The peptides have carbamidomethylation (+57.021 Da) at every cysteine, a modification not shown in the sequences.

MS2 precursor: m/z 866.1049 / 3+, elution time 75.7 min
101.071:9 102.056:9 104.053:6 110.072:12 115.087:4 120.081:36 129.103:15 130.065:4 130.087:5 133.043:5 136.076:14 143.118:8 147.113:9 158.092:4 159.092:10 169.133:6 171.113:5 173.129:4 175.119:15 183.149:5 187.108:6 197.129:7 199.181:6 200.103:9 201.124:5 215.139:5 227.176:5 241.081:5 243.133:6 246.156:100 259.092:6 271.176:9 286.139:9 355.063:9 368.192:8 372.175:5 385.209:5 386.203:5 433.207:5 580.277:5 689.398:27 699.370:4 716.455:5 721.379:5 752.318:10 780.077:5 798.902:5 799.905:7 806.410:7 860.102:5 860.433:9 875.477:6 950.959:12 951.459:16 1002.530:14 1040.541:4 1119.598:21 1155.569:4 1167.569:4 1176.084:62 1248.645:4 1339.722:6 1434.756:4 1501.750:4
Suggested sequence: [Acetyl]-SELEQLRQEAEQLRNQIQDAR
Confidence in the match: strong, 90%
Share of listed intensity explained: 39%
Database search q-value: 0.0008
Observed mass: 2595.293 Da
Order not fixed by the main ion series: S1-E2, E4-E9, A10-L13, R14-D19
Assignments: 101.07 -> Imm-Q | 102.06 -> a1 | 158.09 -> y1-NH3 | 175.12 -> y1 | 241.08 -> b2-H2O | 246.16 -> y2 | 259.09 -> b2 | 372.18 -> b3 | 721.38 -> y12^2 | 780.08 -> y19^3 | 798.90 -> b13^2 | 860.10 -> precursor-H2O^3 | 860.43 -> precursor-NH3^3 | 1155.57 -> b9 | 1167.57 -> b19-NH3^2 | 1176.08 -> b19^2

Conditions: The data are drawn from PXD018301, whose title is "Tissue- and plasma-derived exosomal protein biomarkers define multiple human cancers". Species in the dataset: Homo sapiens and Mus musculus. The study profiles the proteome of exosomes and exomeres from cancer cell lines, tissue explants, plasma and other bodily fluids to find pan-exosome markers and cancer-specific exosomal protein biomarkers. Digestion was done with trypsin. Fragmentation: HCD.